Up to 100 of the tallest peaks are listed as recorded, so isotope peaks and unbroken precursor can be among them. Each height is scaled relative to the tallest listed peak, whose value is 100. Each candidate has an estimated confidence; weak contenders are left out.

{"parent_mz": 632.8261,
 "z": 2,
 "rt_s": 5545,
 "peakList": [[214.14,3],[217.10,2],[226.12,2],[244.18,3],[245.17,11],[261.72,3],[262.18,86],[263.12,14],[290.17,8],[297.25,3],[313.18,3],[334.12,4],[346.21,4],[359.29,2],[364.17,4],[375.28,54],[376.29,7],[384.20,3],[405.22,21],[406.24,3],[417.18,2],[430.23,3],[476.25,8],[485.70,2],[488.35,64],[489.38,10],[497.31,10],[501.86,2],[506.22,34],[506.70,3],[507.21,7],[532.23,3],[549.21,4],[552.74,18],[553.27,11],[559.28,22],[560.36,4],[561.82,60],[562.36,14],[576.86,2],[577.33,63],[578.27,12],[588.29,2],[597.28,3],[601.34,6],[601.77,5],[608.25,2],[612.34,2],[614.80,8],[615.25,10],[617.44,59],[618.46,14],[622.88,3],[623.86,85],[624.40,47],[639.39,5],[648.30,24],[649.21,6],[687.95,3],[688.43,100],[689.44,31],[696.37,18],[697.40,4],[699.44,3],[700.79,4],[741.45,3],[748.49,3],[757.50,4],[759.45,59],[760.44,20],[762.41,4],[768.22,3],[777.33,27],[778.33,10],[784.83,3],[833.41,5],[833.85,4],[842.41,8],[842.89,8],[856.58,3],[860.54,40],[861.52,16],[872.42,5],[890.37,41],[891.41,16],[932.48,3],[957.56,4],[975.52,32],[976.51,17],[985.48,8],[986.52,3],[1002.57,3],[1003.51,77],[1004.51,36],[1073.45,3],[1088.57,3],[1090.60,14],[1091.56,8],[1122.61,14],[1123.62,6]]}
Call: AAFDTAAELLSR [99%]
Calculated mass: 1263.6459 Da | Error: -6.5 ppm | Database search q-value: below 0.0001 | Neutral mass: 1263.638 Da | Stretches of unproven order: none
Fragment ions: y(2)-H2O (244.18); y(2)-NH3 (245.17); y(2) or a(3) (262.18); b(3) (290.17); y(3) (375.28); y(3) isotope (376.29); b(4) (405.22); b(4) isotope (406.24); y(4) (488.35); y(4) isotope (489.38); b(5) (506.22); b(6)-H2O (559.28); b(6)-H2O isotope (560.36); y(10)++ (561.82); b(6) (577.33); b(6) isotope (578.27); y(5) (617.44); y(5) isotope (618.46); prec-H2O++ (623.86); b(7) (648.30); b(7) isotope (649.21); y(6) (688.43); y(6) isotope (689.44); y(7)-H2O (741.45); y(7) (759.45); y(7) isotope (760.44); b(8) (777.33); b(8) isotope (778.33); y(8)-H2O (842.41); y(8) (860.54); y(8) isotope (861.52); b(9)-H2O (872.42); b(9) (890.37); b(9) isotope (891.41); y(9)-H2O (957.56); y(9) (975.52); y(9) isotope (976.51); b(10)-H2O (985.48); b(10)-H2O isotope (986.52); b(10) (1003.51); b(10) isotope (1004.51); b(11) (1090.60); b(11) isotope (1091.56); y(10) (1122.61); y(10) isotope (1123.62)

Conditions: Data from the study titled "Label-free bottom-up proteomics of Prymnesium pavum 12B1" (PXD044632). Sample organism: Prymnesium parvum. Experimental condition: strain: 12B1; material: lyophilized cell pellet; extract: tryptic peptides (urea/SDS lysate). Enzyme used for proteolysis: trypsin. Fragmentation by CID; spectra measured on Orbitrap Fusion. Fragment masses are of low resolution, good to about 0.5 m/z.